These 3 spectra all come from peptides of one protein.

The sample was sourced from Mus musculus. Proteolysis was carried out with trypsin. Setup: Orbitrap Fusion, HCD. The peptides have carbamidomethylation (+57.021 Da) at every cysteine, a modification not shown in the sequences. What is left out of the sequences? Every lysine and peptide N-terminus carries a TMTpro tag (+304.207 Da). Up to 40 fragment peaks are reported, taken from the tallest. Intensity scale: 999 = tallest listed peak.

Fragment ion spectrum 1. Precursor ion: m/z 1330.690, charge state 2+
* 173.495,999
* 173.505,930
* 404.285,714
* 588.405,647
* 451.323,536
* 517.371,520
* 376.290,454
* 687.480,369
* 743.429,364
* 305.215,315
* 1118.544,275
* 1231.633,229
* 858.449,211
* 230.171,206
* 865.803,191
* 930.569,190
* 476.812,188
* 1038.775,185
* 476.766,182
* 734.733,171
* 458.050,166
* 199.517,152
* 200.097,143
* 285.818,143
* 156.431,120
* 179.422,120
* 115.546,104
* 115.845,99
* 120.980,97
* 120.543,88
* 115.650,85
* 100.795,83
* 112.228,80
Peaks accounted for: y_1 +K = 451.323; y_3 +YE = 743.429; y_4 +D = 858.449; y_6 +ME = 1118.544; y_7 +L = 1231.633; b_1 +V = 404.285; b_2 +L = 517.371; b_3 +A = 588.405; b_4 +V = 687.480; a_1 = 376.290; whole tag = 305.215
Best match: VLAVNQENEQLMEDYEK (prob. 0.98)

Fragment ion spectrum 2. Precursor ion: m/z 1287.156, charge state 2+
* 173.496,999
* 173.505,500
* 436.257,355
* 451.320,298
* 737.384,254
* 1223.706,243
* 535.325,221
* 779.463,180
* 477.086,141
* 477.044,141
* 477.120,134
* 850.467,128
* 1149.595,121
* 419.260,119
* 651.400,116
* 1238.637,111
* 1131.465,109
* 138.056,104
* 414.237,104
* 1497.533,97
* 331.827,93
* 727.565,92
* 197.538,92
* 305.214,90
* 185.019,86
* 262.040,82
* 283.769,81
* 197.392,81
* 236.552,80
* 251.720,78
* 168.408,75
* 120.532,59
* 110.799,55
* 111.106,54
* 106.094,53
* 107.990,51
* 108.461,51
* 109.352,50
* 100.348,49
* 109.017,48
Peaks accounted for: y_1 +K = 451.320; y_3 +AE = 651.400; y_4 +Q = 779.463; y_8 = 1238.637; b_1 +M = 436.257; b_2 +V = 535.325; b_4 +SD = 737.384; b_5 +I = 850.467; b_8 +NNA = 1149.595; whole tag = 305.214
Best match: MVSDINNAWGCLEQAEK (prob. 0.99)

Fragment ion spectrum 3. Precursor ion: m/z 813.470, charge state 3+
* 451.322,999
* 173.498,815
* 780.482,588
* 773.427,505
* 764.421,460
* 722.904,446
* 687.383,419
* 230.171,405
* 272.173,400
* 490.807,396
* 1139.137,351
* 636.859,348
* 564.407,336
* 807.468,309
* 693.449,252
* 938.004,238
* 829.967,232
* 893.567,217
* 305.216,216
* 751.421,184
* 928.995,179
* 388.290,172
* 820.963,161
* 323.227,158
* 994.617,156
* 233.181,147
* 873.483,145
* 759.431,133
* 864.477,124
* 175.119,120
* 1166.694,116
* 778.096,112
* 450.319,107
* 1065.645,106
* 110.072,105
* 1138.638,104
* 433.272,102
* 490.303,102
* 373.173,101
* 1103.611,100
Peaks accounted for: y_1 +K = 451.322; y_2 +I = 564.407; y_3 +E = 693.449; y_4 +S = 780.482; y_5 +L = 893.567; y_6 +T = 994.617; y_7 +A = 1065.645; y_8 +T = 1166.694; b_1 +Q = 433.272; b_3(2+) +KD = 490.807; b_5(2+) +YE = 636.859; b_6(2+) +T = 687.383; b_7(2+) +A = 722.904; b_8(2+) +T = 773.427; b_9(2+) +L = 829.967; b_10(2+) +S = 873.483; b_11(2+) +E = 938.004; b_8-H2O(2+) = 764.421; b_9-H2O(2+) = 820.963; b_10-H2O(2+) = 864.477; b_11-H2O(2+) = 928.995; prec-H2O(3+) = 807.468; whole tag = 305.216
Best match: QKDYETATLSEIK (prob. 0.99)

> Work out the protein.
Alpha-actinin-1 (Actn1, Q7TPR4).

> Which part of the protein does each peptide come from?
VLAVNQENEQLMEDYEK (265-281), MVSDINNAWGCLEQAEK (360-376), QKDYETATLSEIK (419-431).

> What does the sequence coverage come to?
Coverage 5% (47/892 residues).